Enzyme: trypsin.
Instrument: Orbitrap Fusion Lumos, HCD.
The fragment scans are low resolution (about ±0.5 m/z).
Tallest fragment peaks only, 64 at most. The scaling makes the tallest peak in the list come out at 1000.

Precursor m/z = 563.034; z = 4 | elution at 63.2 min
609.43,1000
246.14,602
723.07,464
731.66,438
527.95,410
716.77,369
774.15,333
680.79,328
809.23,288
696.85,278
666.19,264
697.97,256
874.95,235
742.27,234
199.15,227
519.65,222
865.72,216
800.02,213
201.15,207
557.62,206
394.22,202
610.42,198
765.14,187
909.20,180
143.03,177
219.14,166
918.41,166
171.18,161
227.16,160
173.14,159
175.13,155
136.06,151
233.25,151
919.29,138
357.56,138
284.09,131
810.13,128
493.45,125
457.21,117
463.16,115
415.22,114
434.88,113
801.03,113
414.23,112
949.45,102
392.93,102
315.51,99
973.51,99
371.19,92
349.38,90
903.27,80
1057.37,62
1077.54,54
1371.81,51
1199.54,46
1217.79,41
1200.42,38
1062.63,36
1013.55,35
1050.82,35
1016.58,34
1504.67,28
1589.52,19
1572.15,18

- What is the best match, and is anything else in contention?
  1. IGLMSMATNLYEGHIEKDAR | 99%

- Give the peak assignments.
  y1+ = 175.13, y2+ = 246.14, y6+ = 731.66, y7++ = 434.88, y8++ = 463.16, y9++ = 527.95, y10+ = 1217.79, y10++ = 609.43, y11++ = 666.19, y12++ = 723.07, y14++ = 809.23, y16++ = 918.41, b2+ = 171.18, b3+ = 284.09, b4+ = 415.22, y10-H2O+ = 1199.54, y14-H2O++ = 800.02, a2+ = 143.03, imm(Y) = 136.06, y10-H2O+ M+1 = 1200.42

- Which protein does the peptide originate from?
  Microtubule-associated serine/threonine-protein kinase 3 (Mast3, Q3U214), residues 536 to 555.

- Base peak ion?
  The m/z 609.43 peak is y10++, meaning the last 10 residues (YEGHIEKDAR), charge 2+.

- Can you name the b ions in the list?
  b2, b3 and b4.

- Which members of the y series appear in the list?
  y1, y2, y6, y7, y8, y9, y10, y11, y12, y14 and y16.